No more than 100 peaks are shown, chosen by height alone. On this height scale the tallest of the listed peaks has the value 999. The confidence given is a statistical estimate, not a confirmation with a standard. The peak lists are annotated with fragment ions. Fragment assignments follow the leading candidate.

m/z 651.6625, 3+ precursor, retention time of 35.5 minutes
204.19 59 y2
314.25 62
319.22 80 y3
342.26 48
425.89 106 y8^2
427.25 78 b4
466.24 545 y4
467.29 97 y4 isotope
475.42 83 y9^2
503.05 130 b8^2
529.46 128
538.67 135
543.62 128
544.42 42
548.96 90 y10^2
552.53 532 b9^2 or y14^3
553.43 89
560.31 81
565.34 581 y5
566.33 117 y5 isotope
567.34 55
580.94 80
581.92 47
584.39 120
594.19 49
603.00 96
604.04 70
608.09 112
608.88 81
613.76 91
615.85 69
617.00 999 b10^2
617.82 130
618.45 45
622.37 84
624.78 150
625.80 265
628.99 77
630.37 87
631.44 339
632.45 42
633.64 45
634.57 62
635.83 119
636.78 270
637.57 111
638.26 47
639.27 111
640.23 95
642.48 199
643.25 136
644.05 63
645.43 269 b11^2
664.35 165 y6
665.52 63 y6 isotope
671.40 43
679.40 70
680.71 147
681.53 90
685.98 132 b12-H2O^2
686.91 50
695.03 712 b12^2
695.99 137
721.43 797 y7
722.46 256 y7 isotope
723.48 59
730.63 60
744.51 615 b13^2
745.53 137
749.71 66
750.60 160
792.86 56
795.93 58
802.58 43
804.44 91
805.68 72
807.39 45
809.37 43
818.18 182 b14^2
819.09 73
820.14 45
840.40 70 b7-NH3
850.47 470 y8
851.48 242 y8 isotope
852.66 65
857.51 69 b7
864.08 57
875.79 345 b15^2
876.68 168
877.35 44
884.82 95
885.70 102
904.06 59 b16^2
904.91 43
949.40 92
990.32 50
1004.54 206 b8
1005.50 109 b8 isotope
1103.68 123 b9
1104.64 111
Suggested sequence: IANKWDEFVEGVVFDGK
Reliability: almost certain
Modified residues: none; Formula: C91H133N21O27; Precursor mass error: -1.2 ppm; Matched intensity: 57%; Bonds covered: 11 of 16; Measured neutral mass: 1951.966 Da

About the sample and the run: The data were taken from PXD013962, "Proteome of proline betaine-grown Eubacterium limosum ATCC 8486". Origin (species): Eubacterium limosum. Recorded for this sample: strain: ATCC 8486; material: cells; medium: defined medium with 50 mM proline betaine; treatment: growth substrate proline betaine. The digesting enzyme was trypsin. The instrument was Orbitrap Fusion. Fragments were measured at unit resolution, so match them within 0.5 m/z.